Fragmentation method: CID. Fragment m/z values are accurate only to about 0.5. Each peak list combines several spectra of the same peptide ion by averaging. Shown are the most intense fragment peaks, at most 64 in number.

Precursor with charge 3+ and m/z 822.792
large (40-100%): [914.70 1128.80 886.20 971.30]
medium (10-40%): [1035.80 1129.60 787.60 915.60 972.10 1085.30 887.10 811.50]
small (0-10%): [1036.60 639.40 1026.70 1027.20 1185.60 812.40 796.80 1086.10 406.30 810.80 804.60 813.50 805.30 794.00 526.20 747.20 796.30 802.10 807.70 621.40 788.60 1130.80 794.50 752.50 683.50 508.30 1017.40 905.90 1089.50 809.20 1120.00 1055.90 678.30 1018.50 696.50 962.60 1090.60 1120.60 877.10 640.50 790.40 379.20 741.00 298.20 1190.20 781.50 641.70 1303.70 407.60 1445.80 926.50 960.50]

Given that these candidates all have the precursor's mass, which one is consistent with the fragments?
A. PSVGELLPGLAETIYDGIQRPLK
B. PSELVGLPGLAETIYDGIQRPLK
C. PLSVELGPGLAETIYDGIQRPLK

The answer is C, PLSVELGPGLAETIYDGIQRPLK.

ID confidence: 0.99
Identified fragments:
298.20  b3
379.20  b4-H2O
406.30  y7++
508.30  b5-H2O
526.20  b5
621.40  b6-H2O
639.40  b6
640.50  b6 isotope
678.30  b7-H2O
696.50  b7
752.50  y13++
794.50  y7-NH3
809.20  y14++
811.50  y7
812.40  y7 isotope
886.20  y16++
914.70  y17++
926.50  y8
971.30  y18++
1026.70  y19-H2O++
1035.80  y19++
1085.30  y20++
1089.50  y9
1090.60  y9 isotope
1128.80  y21++
1303.70  y11